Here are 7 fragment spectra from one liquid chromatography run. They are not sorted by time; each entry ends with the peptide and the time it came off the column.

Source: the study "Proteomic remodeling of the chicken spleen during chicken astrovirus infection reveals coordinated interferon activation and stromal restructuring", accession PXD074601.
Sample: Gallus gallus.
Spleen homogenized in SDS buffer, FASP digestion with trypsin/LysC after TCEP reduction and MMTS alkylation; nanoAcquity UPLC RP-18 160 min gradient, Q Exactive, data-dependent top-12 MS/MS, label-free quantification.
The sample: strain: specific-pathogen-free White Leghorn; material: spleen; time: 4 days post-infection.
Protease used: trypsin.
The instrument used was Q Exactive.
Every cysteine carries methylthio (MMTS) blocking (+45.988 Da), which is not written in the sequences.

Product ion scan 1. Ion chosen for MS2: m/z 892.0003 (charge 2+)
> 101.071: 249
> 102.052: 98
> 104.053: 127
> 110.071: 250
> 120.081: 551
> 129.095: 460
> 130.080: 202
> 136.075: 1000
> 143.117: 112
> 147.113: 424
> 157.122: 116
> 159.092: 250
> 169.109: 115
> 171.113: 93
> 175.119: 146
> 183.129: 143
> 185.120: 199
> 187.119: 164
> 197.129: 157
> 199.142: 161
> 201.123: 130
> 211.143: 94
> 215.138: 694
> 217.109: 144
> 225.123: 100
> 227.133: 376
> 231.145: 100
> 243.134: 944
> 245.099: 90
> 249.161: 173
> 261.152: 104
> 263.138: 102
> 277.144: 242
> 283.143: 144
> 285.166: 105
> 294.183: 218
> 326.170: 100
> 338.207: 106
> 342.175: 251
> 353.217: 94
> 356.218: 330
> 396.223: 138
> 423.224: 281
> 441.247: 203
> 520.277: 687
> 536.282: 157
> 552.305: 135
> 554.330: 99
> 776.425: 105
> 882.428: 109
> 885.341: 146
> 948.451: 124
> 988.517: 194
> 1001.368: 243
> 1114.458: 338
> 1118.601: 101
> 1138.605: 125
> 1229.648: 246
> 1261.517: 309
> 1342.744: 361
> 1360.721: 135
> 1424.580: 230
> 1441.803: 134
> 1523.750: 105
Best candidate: GGVQVLLQHWIEYIK
Probability: 99%
Next best: -
Labelled peaks:
> 101.071: 249 [immonium Q]
> 102.052: 98 [n/a]
> 104.053: 127 [n/a]
> 110.071: 250 [immonium H]
> 120.081: 551 [n/a]
> 129.095: 460 [n/a]
> 130.080: 202 [n/a]
> 136.075: 1000 [immonium Y]
> 143.117: 112 [n/a]
> 147.113: 424 [y1]
> 157.122: 116 [n/a]
> 159.092: 250 [immonium W]
> 169.109: 115 [n/a]
> 171.113: 93 [n/a]
> 175.119: 146 [n/a]
> 183.129: 143 [n/a]
> 185.120: 199 [n/a]
> 187.119: 164 [n/a]
> 197.129: 157 [n/a]
> 199.142: 161 [n/a]
> 201.123: 130 [n/a]
> 211.143: 94 [n/a]
> 215.138: 694 [n/a]
> 217.109: 144 [n/a]
> 225.123: 100 [n/a]
> 227.133: 376 [n/a]
> 231.145: 100 [n/a]
> 243.134: 944 [n/a]
> 245.099: 90 [n/a]
> 249.161: 173 [n/a]
> 261.152: 104 [n/a]
> 263.138: 102 [n/a]
> 277.144: 242 [n/a]
> 283.143: 144 [n/a]
> 285.166: 105 [n/a]
> 294.183: 218 [n/a]
> 326.170: 100 [n/a]
> 338.207: 106 [n/a]
> 342.175: 251 [b4]
> 353.217: 94 [n/a]
> 356.218: 330 [n/a]
> 396.223: 138 [n/a]
> 423.224: 281 [n/a]
> 441.247: 203 [b5]
> 520.277: 687 [n/a]
> 536.282: 157 [n/a]
> 552.305: 135 [y4]
> 554.330: 99 [b6]
> 776.425: 105 [y12-H2O++]
> 882.428: 109 [n/a]
> 885.341: 146 [n/a]
> 948.451: 124 [n/a]
> 988.517: 194 [y7]
> 1001.368: 243 [n/a]
> 1114.458: 338 [n/a]
> 1118.601: 101 [b10]
> 1138.605: 125 [n/a]
> 1229.648: 246 [y9]
> 1261.517: 309 [n/a]
> 1342.744: 361 [y10]
> 1360.721: 135 [b12]
> 1424.580: 230 [n/a]
> 1441.803: 134 [y11]
> 1523.750: 105 [n/a]
Retention time: 165.3 min

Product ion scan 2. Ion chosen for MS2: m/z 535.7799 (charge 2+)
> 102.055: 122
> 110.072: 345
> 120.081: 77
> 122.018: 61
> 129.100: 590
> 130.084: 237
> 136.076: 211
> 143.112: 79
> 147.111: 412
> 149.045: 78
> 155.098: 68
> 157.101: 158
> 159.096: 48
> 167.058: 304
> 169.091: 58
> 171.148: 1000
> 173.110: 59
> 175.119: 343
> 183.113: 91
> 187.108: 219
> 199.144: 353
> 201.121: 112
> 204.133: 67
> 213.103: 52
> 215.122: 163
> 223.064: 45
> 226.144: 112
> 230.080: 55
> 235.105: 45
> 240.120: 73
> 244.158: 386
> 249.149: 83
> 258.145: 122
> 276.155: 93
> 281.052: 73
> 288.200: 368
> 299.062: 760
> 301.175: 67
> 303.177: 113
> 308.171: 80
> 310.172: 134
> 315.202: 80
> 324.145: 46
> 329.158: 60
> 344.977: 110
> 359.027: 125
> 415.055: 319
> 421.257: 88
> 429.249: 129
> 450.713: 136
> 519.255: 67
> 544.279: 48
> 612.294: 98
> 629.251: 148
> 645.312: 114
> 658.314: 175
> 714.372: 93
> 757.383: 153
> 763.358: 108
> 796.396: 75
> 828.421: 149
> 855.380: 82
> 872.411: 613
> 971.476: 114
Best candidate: VVDVNDNAPK
Probability: 99%
Next best: -
Labelled peaks:
> 102.055: 122 [n/a]
> 110.072: 345 [n/a]
> 120.081: 77 [n/a]
> 122.018: 61 [n/a]
> 129.100: 590 [n/a]
> 130.084: 237 [n/a]
> 136.076: 211 [n/a]
> 143.112: 79 [n/a]
> 147.111: 412 [y1]
> 149.045: 78 [n/a]
> 155.098: 68 [n/a]
> 157.101: 158 [n/a]
> 159.096: 48 [n/a]
> 167.058: 304 [n/a]
> 169.091: 58 [n/a]
> 171.148: 1000 [a2]
> 173.110: 59 [n/a]
> 175.119: 343 [n/a]
> 183.113: 91 [n/a]
> 187.108: 219 [n/a]
> 199.144: 353 [b2]
> 201.121: 112 [n/a]
> 204.133: 67 [n/a]
> 213.103: 52 [n/a]
> 215.122: 163 [n/a]
> 223.064: 45 [n/a]
> 226.144: 112 [n/a]
> 230.080: 55 [n/a]
> 235.105: 45 [n/a]
> 240.120: 73 [n/a]
> 244.158: 386 [n/a]
> 249.149: 83 [n/a]
> 258.145: 122 [n/a]
> 276.155: 93 [n/a]
> 281.052: 73 [n/a]
> 288.200: 368 [n/a]
> 299.062: 760 [n/a]
> 301.175: 67 [n/a]
> 303.177: 113 [n/a]
> 308.171: 80 [n/a]
> 310.172: 134 [n/a]
> 315.202: 80 [y3]
> 324.145: 46 [n/a]
> 329.158: 60 [n/a]
> 344.977: 110 [n/a]
> 359.027: 125 [n/a]
> 415.055: 319 [n/a]
> 421.257: 88 [n/a]
> 429.249: 129 [y4]
> 450.713: 136 [n/a]
> 519.255: 67 [n/a]
> 544.279: 48 [y5]
> 612.294: 98 [n/a]
> 629.251: 148 [n/a]
> 645.312: 114 [n/a]
> 658.314: 175 [y6]
> 714.372: 93 [n/a]
> 757.383: 153 [y7]
> 763.358: 108 [n/a]
> 796.396: 75 [n/a]
> 828.421: 149 [n/a]
> 855.380: 82 [y8-NH3]
> 872.411: 613 [y8]
> 971.476: 114 [y9]
Retention time: 30.2 min

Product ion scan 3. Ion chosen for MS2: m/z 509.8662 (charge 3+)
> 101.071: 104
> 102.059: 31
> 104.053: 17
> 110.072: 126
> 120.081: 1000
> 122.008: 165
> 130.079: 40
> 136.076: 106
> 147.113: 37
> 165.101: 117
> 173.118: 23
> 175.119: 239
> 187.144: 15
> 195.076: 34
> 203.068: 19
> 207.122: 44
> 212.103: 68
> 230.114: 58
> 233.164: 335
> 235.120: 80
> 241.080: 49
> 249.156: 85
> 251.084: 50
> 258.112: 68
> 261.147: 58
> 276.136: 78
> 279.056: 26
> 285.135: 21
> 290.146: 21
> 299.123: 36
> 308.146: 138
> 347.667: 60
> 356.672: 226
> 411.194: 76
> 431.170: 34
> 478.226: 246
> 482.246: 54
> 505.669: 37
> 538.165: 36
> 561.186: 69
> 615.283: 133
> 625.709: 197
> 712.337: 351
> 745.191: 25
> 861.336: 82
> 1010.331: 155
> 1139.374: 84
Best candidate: LFQECCPHSTDR
Probability: 99%
Next best: -
Labelled peaks:
> 101.071: 104 [immonium Q]
> 102.059: 31 [n/a]
> 104.053: 17 [n/a]
> 110.072: 126 [immonium H]
> 120.081: 1000 [immonium F]
> 122.008: 165 [n/a]
> 130.079: 40 [n/a]
> 136.076: 106 [n/a]
> 147.113: 37 [n/a]
> 165.101: 117 [n/a]
> 173.118: 23 [n/a]
> 175.119: 239 [y1]
> 187.144: 15 [n/a]
> 195.076: 34 [n/a]
> 203.068: 19 [n/a]
> 207.122: 44 [int PH-CO]
> 212.103: 68 [n/a]
> 230.114: 58 [n/a]
> 233.164: 335 [a2]
> 235.120: 80 [int PH]
> 241.080: 49 [n/a]
> 249.156: 85 [n/a]
> 251.084: 50 [n/a]
> 258.112: 68 [n/a]
> 261.147: 58 [n/a]
> 276.136: 78 [int FQ]
> 279.056: 26 [n/a]
> 285.135: 21 [n/a]
> 290.146: 21 [y2]
> 299.123: 36 [n/a]
> 308.146: 138 [y5++]
> 347.667: 60 [y6-H2O++]
> 356.672: 226 [y6++]
> 411.194: 76 [n/a]
> 431.170: 34 [y7++]
> 478.226: 246 [y4]
> 482.246: 54 [n/a]
> 505.669: 37 [y8++]
> 538.165: 36 [n/a]
> 561.186: 69 [y9-H2O++]
> 615.283: 133 [y5]
> 625.709: 197 [y10-NH3++]
> 712.337: 351 [y6]
> 745.191: 25 [n/a]
> 861.336: 82 [y7]
> 1010.331: 155 [y8]
> 1139.374: 84 [y9]
Retention time: 87.9 min

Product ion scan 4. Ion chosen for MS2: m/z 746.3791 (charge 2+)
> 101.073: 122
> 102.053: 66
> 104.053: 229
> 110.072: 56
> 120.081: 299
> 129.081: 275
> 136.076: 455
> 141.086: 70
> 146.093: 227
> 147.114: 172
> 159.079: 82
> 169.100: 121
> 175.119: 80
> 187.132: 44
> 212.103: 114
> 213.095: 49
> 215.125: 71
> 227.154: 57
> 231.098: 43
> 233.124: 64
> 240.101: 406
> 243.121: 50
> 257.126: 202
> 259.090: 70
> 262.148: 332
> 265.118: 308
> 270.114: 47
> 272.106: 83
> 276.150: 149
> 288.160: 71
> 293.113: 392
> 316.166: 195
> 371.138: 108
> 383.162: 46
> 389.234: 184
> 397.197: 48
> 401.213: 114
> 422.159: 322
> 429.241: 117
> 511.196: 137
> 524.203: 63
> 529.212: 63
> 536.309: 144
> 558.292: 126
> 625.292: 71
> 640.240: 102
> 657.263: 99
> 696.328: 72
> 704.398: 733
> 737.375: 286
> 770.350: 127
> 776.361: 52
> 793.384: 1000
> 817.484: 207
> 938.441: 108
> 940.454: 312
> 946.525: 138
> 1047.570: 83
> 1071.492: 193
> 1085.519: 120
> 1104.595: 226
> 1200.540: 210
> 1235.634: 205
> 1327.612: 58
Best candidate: QQMGTELPAFLEK
Probability: 99%
Next best: -
Labelled peaks:
> 101.073: 122 [n/a]
> 102.053: 66 [n/a]
> 104.053: 229 [immonium M]
> 110.072: 56 [n/a]
> 120.081: 299 [immonium F]
> 129.081: 275 [n/a]
> 136.076: 455 [n/a]
> 141.086: 70 [n/a]
> 146.093: 227 [n/a]
> 147.114: 172 [y1]
> 159.079: 82 [n/a]
> 169.100: 121 [n/a]
> 175.119: 80 [n/a]
> 187.132: 44 [n/a]
> 212.103: 114 [n/a]
> 213.095: 49 [n/a]
> 215.125: 71 [n/a]
> 227.154: 57 [n/a]
> 231.098: 43 [n/a]
> 233.124: 64 [n/a]
> 240.101: 406 [b2-NH3]
> 243.121: 50 [n/a]
> 257.126: 202 [b2]
> 259.090: 70 [n/a]
> 262.148: 332 [n/a]
> 265.118: 308 [n/a]
> 270.114: 47 [n/a]
> 272.106: 83 [n/a]
> 276.150: 149 [n/a]
> 288.160: 71 [n/a]
> 293.113: 392 [n/a]
> 316.166: 195 [int PAF]
> 371.138: 108 [b3-NH3]
> 383.162: 46 [n/a]
> 389.234: 184 [n/a]
> 397.197: 48 [n/a]
> 401.213: 114 [n/a]
> 422.159: 322 [n/a]
> 429.241: 117 [n/a]
> 511.196: 137 [n/a]
> 524.203: 63 [n/a]
> 529.212: 63 [b5-NH3]
> 536.309: 144 [y4]
> 558.292: 126 [int PAFLE]
> 625.292: 71 [n/a]
> 640.240: 102 [n/a]
> 657.263: 99 [b6-H2O]
> 696.328: 72 [n/a]
> 704.398: 733 [y6]
> 737.375: 286 [precursor-H2O++]
> 770.350: 127 [b7-H2O]
> 776.361: 52 [n/a]
> 793.384: 1000 [n/a]
> 817.484: 207 [y7]
> 938.441: 108 [b9-H2O]
> 940.454: 312 [n/a]
> 946.525: 138 [y8]
> 1047.570: 83 [y9]
> 1071.492: 193 [n/a]
> 1085.519: 120 [b10-H2O]
> 1104.595: 226 [y10]
> 1200.540: 210 [n/a]
> 1235.634: 205 [y11]
> 1327.612: 58 [n/a]
Retention time: 110.3 min

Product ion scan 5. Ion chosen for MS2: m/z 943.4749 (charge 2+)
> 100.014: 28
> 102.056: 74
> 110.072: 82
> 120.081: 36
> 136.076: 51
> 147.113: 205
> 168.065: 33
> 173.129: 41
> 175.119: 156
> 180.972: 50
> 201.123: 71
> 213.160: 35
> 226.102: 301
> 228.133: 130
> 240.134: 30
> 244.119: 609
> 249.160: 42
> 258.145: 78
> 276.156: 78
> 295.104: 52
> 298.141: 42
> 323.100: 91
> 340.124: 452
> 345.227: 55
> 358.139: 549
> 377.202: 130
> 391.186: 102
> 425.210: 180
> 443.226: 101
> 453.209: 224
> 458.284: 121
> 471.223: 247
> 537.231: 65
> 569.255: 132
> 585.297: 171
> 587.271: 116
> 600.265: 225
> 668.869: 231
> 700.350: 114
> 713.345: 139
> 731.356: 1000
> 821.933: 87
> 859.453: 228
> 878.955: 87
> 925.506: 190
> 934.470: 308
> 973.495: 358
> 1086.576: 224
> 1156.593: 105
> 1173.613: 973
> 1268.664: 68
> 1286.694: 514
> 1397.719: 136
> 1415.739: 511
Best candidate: ENNLEISLNKPQETEK
Probability: 99%
Next best: -
Labelled peaks:
> 100.014: 28 [n/a]
> 102.056: 74 [a1]
> 110.072: 82 [n/a]
> 120.081: 36 [n/a]
> 136.076: 51 [n/a]
> 147.113: 205 [y1]
> 168.065: 33 [n/a]
> 173.129: 41 [int IS-CO]
> 175.119: 156 [n/a]
> 180.972: 50 [n/a]
> 201.123: 71 [int IS]
> 213.160: 35 [n/a]
> 226.102: 301 [n/a]
> 228.133: 130 [int NL]
> 240.134: 30 [n/a]
> 244.119: 609 [n/a]
> 249.160: 42 [n/a]
> 258.145: 78 [y2-H2O]
> 276.156: 78 [y2]
> 295.104: 52 [n/a]
> 298.141: 42 [n/a]
> 323.100: 91 [n/a]
> 340.124: 452 [b3-H2O]
> 345.227: 55 [n/a]
> 358.139: 549 [b3]
> 377.202: 130 [y3]
> 391.186: 102 [n/a]
> 425.210: 180 [n/a]
> 443.226: 101 [a4]
> 453.209: 224 [b4-H2O]
> 458.284: 121 [n/a]
> 471.223: 247 [b4]
> 537.231: 65 [n/a]
> 569.255: 132 [n/a]
> 585.297: 171 [n/a]
> 587.271: 116 [n/a]
> 600.265: 225 [b5]
> 668.869: 231 [n/a]
> 700.350: 114 [n/a]
> 713.345: 139 [b6]
> 731.356: 1000 [y6]
> 821.933: 87 [y14++]
> 859.453: 228 [y7]
> 878.955: 87 [y15++]
> 925.506: 190 [n/a]
> 934.470: 308 [precursor-H2O++]
> 973.495: 358 [y8]
> 1086.576: 224 [y9]
> 1156.593: 105 [y10-NH3]
> 1173.613: 973 [y10]
> 1268.664: 68 [n/a]
> 1286.694: 514 [y11]
> 1397.719: 136 [y12-H2O]
> 1415.739: 511 [y12]
Retention time: 59.8 min

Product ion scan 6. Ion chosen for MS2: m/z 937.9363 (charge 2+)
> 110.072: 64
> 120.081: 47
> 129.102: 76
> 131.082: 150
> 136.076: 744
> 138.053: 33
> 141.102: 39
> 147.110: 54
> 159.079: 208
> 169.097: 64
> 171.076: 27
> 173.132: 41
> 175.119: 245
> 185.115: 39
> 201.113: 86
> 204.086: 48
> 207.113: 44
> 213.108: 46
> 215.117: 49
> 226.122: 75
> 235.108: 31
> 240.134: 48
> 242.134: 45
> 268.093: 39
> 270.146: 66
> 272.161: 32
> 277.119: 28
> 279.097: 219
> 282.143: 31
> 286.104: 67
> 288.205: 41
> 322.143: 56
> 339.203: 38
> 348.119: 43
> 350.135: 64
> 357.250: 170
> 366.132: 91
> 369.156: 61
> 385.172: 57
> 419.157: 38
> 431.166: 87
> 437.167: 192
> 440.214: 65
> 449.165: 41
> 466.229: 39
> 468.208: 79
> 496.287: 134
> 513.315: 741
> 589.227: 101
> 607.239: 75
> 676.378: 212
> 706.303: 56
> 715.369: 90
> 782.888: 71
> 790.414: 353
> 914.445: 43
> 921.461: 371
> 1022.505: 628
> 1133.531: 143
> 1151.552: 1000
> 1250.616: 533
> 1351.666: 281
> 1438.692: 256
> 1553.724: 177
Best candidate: SAYDSTVETMNYPQIR
Probability: 99%
Next best: -
Labelled peaks:
> 110.072: 64 [n/a]
> 120.081: 47 [n/a]
> 129.102: 76 [n/a]
> 131.082: 150 [a2]
> 136.076: 744 [immonium Y]
> 138.053: 33 [n/a]
> 141.102: 39 [n/a]
> 147.110: 54 [n/a]
> 159.079: 208 [b2]
> 169.097: 64 [n/a]
> 171.076: 27 [n/a]
> 173.132: 41 [n/a]
> 175.119: 245 [y1]
> 185.115: 39 [n/a]
> 201.113: 86 [n/a]
> 204.086: 48 [n/a]
> 207.113: 44 [int AY-CO]
> 213.108: 46 [n/a]
> 215.117: 49 [n/a]
> 226.122: 75 [n/a]
> 235.108: 31 [int AY]
> 240.134: 48 [n/a]
> 242.134: 45 [n/a]
> 268.093: 39 [n/a]
> 270.146: 66 [n/a]
> 272.161: 32 [n/a]
> 277.119: 28 [n/a]
> 279.097: 219 [int YD]
> 282.143: 31 [n/a]
> 286.104: 67 [n/a]
> 288.205: 41 [y2]
> 322.143: 56 [b3]
> 339.203: 38 [int PQI]
> 348.119: 43 [int YDS-H2O]
> 350.135: 64 [int AYD]
> 357.250: 170 [n/a]
> 366.132: 91 [int YDS]
> 369.156: 61 [n/a]
> 385.172: 57 [n/a]
> 419.157: 38 [b4-H2O]
> 431.166: 87 [n/a]
> 437.167: 192 [b4]
> 440.214: 65 [n/a]
> 449.165: 41 [n/a]
> 466.229: 39 [n/a]
> 468.208: 79 [n/a]
> 496.287: 134 [y4-NH3]
> 513.315: 741 [y4]
> 589.227: 101 [n/a]
> 607.239: 75 [b6-H2O]
> 676.378: 212 [y5]
> 706.303: 56 [b7-H2O]
> 715.369: 90 [n/a]
> 782.888: 71 [n/a]
> 790.414: 353 [y6]
> 914.445: 43 [n/a]
> 921.461: 371 [y7]
> 1022.505: 628 [y8]
> 1133.531: 143 [y9-H2O]
> 1151.552: 1000 [y9]
> 1250.616: 533 [y10]
> 1351.666: 281 [y11]
> 1438.692: 256 [y12]
> 1553.724: 177 [y13]
Retention time: 86.7 min

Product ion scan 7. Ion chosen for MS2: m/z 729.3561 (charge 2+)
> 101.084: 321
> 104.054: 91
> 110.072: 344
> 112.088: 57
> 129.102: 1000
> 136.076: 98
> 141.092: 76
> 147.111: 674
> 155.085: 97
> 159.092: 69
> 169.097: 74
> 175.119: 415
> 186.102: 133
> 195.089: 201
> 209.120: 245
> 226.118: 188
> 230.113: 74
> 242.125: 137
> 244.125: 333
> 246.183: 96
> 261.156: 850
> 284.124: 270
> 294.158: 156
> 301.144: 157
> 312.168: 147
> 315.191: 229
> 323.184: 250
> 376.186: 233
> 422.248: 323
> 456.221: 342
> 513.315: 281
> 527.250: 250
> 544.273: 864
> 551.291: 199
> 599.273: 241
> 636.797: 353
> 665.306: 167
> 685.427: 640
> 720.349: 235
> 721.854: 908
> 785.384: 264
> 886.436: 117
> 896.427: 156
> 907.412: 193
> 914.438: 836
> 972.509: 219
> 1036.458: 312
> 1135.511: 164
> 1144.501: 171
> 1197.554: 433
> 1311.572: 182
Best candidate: KGHVESFEPADNK
Probability: 99%
Next best: -
Labelled peaks:
> 101.084: 321 [n/a]
> 104.054: 91 [n/a]
> 110.072: 344 [immonium H]
> 112.088: 57 [n/a]
> 129.102: 1000 [y1-H2O]
> 136.076: 98 [n/a]
> 141.092: 76 [n/a]
> 147.111: 674 [y1]
> 155.085: 97 [n/a]
> 159.092: 69 [n/a]
> 169.097: 74 [b2-NH3]
> 175.119: 415 [n/a]
> 186.102: 133 [n/a]
> 195.089: 201 [int GH]
> 209.120: 245 [n/a]
> 226.118: 188 [n/a]
> 230.113: 74 [n/a]
> 242.125: 137 [n/a]
> 244.125: 333 [y2-NH3]
> 246.183: 96 [n/a]
> 261.156: 850 [y2]
> 284.124: 270 [int PAD]
> 294.158: 156 [int GHV]
> 301.144: 157 [n/a]
> 312.168: 147 [n/a]
> 315.191: 229 [n/a]
> 323.184: 250 [b3]
> 376.186: 233 [y3]
> 422.248: 323 [b4]
> 456.221: 342 [n/a]
> 513.315: 281 [n/a]
> 527.250: 250 [y5-NH3]
> 544.273: 864 [y5]
> 551.291: 199 [b5]
> 599.273: 241 [b11++]
> 636.797: 353 [y11++]
> 665.306: 167 [y12++]
> 685.427: 640 [n/a]
> 720.349: 235 [precursor-H2O++]
> 721.854: 908 [n/a]
> 785.384: 264 [b7]
> 886.436: 117 [a8]
> 896.427: 156 [b8-H2O]
> 907.412: 193 [y8]
> 914.438: 836 [b8]
> 972.509: 219 [n/a]
> 1036.458: 312 [y9]
> 1135.511: 164 [y10]
> 1144.501: 171 [n/a]
> 1197.554: 433 [b11]
> 1311.572: 182 [b12]
Retention time: 24.6 min